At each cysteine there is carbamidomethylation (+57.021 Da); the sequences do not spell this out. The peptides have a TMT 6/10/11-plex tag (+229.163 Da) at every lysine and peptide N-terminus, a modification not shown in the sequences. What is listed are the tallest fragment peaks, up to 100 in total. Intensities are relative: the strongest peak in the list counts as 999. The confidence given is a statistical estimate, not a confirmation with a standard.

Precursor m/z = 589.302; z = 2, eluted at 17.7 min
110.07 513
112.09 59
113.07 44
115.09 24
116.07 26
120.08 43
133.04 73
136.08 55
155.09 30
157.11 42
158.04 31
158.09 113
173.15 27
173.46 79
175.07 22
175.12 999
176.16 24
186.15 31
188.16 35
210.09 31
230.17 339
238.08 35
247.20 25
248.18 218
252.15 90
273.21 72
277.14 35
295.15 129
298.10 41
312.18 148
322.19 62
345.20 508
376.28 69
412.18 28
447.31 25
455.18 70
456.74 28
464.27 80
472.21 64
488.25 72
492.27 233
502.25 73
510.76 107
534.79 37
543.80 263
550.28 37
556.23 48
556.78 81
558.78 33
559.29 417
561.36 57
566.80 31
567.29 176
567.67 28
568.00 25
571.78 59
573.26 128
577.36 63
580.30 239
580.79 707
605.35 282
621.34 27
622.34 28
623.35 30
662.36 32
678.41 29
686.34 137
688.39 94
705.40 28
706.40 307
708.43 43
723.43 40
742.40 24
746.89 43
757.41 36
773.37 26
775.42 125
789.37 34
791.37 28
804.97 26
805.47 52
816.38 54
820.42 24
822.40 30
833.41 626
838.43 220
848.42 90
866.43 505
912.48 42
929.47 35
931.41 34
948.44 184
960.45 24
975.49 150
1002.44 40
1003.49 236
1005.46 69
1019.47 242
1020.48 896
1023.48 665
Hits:
1. DFLTCHR | 99%
Bonds covered: 6 of 6 | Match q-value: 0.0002 | Source protein: CD177 antigen (CD177, Q8N6Q3) | Location: 207-213
What each peak is: 175.12 is y1 | 312.18 is y2 | 472.21 is y3 | 573.26 is y4 | 686.34 is y5 | 833.41 is y6 | 345.20 is b1 | 492.27 is b2 | 605.35 is b3 | 706.40 is b4 | 866.43 is b5 | 1003.49 is b6 | 502.25 is b6^2 | 157.11 is y1-H2O | 158.09 is y1-NH3 | 295.15 is y2-NH3 | 455.18 is y3-NH3 | 556.23 is y4-NH3 | 816.38 is y6-NH3 | 688.39 is b4-H2O | 848.42 is b5-H2O | 464.27 is a2 | 577.36 is a3 | 838.43 is a5 | 975.49 is a6 | 580.30 is precursor-H2O^2 | 580.79 is precursor-NH3^2 | 298.10 is int(CH) | 110.07 is immonium H | 112.09 is immonium R-NH3 | 120.08 is immonium F | 133.04 is immonium C(cam) | 230.17 is cleaved tag

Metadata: Sample organism: Homo sapiens. Conditions of this sample: material: sperm from semen; clinical group: normal. Proteins were cut into peptides with trypsin. Peptides were fragmented with HCD and the spectra were recorded on Orbitrap Fusion.